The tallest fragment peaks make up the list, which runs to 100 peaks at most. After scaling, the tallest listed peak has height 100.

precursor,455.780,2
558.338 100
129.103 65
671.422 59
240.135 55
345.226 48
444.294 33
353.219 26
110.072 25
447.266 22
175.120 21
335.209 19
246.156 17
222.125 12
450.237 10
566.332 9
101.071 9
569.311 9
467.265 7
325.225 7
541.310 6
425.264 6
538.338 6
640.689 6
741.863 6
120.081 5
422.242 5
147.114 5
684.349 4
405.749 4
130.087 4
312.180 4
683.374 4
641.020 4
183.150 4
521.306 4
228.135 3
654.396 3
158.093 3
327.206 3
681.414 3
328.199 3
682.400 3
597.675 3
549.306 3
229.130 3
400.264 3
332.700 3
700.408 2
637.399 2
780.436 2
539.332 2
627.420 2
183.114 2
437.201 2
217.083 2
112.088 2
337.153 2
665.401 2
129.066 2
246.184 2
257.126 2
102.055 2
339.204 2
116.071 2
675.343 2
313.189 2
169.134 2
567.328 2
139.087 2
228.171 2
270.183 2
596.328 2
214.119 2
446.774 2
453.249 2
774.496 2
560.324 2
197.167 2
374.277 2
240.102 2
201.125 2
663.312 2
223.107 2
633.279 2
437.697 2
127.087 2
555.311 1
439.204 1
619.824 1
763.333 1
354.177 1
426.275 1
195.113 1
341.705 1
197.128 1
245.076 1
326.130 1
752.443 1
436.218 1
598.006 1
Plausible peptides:
#1 [Gln->pyro-Glu]-QKINVVAR	99%
Calculated monoisotopic mass: 909.5396 Da
Intensity explained: 66%
Bonds covered: 7 of 7
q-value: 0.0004
From protein: Nicotinate-nucleotide--dimethylbenzimidazole phosphoribosyltransferase (cobT, A0A1M6EZJ1)
What each peak is: 101.071 imm(Q); 112.088 imm(R-NH3); 158.093 y1-NH3+; 175.120 y1+; 214.119 internal NV; 222.125 b2-H2O+; 223.107 b2-NH3+; 228.135 internal IN; 229.130 y2-NH3+; 240.135 b2+; 246.156 y2+; 270.183 internal VVA; 313.189 internal NVV; 325.225 a3+; 327.206 internal INV; 328.199 y3-NH3+; 335.209 b3-H2O+; 345.226 y3+; 353.219 b3+; 400.264 y7++; 426.275 internal INVV; 444.294 y4+; 446.774 p-H2O++; 447.266 p-NH3++; 450.237 b4-NH3+; 467.265 b4+; 538.338 a5+; 541.310 y5-NH3+; 549.306 b5-NH3+; 558.338 y5+; 566.332 b5+; 654.396 y6-NH3+; 665.401 b6+; 671.422 y6+

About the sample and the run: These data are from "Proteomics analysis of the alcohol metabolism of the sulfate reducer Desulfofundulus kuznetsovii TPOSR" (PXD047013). Sample source (organism): Desulfofundulus sp. TPOSR. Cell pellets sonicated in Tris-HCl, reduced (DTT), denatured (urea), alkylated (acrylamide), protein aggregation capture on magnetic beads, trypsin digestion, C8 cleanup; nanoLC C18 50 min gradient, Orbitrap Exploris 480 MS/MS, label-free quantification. Experimental condition: strain: TPOSR (DSM 110707); genome: GCF_011393055.1; material: cells; treatment: lactate (20 mM) as electron donor; time: mid-exponential phase. Digest: trypsin. Spectra were acquired by HCD fragmentation; the instrument was Orbitrap Exploris 480.